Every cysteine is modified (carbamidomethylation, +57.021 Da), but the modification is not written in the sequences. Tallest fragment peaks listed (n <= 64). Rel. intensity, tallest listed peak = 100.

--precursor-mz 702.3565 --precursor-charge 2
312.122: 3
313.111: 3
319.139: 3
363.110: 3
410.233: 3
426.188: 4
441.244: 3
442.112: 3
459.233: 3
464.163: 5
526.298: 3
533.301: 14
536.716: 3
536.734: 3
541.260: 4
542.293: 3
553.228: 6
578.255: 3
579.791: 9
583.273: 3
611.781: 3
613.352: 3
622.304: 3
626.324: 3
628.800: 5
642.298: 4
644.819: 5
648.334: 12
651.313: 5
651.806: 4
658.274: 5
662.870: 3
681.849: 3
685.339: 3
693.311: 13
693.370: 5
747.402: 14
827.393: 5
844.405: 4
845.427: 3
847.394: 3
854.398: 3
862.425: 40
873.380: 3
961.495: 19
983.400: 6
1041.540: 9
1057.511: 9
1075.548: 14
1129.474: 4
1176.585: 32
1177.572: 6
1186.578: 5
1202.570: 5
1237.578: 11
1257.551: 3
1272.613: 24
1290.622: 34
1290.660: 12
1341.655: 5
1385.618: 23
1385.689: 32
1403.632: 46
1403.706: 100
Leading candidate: INTNVDVDKETR
Conf.: 99%
Alternative assignments: none close
Theoretical neutral mass: 1402.7052 Da
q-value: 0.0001
Peak labels: 1403.71: p | 862.43: y(7) | 1290.62: y(11) | 1176.59: y(10) | 1272.61: y(11)-H2O | 961.50: y(8) | 747.40: y(6) | 533.30: y(4) | 1075.55: y(9) | 648.33: y(5) | 1057.51: y(9)-H2O | 579.79: y(10)-H2O²⁺ | 844.41: y(7)-H2O | 542.29: b(5) | 854.40: b(8)-NH3

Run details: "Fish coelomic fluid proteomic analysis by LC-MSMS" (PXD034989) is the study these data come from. Digestion of the proteins employed trypsin. Acquisition was done on timsTOF Pro.